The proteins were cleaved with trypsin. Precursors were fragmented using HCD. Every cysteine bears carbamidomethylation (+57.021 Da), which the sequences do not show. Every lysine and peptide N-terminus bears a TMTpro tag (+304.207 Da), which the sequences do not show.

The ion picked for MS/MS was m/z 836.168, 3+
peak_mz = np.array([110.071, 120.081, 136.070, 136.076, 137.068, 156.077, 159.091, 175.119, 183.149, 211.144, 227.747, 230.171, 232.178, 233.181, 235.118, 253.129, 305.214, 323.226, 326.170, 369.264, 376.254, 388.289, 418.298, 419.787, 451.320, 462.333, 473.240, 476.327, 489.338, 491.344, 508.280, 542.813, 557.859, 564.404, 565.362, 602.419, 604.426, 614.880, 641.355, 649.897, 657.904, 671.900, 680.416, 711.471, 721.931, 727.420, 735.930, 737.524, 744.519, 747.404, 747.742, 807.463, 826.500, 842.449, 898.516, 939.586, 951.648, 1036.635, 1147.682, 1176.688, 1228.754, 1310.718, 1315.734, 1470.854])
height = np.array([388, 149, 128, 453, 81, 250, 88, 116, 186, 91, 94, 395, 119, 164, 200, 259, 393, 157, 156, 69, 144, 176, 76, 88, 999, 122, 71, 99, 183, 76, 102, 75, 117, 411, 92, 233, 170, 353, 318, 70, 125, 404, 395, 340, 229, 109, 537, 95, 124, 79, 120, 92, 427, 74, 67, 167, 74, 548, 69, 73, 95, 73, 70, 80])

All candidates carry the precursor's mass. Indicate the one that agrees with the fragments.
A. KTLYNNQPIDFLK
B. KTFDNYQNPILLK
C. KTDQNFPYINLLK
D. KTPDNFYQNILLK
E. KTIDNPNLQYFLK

Chosen: A (KTLYNNQPIDFLK).

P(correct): 0.99
Peak labels: [(120.081, "imm F"), (136.076, "imm Y"), (183.149, "int(PI-28)"), (211.144, "int(PI)"), (305.214, "whole tag"), (326.170, "int(PID)"), (369.264, "b1^2"), (419.787, "b2^2"), (451.320, "y1"), (473.240, "int(PIDF)"), (476.327, "b3^2"), (557.859, "b4^2"), (564.404, "y2"), (614.880, "b5^2"), (671.900, "b6^2"), (711.471, "y3"), (727.420, "b7-17^2"), (735.930, "b7^2"), (737.524, "b1"), (826.500, "y4"), (898.516, "b10^2"), (939.586, "y5"), (951.648, "b3"), (1036.635, "y6"), (1228.754, "b5"), (1470.854, "b7")]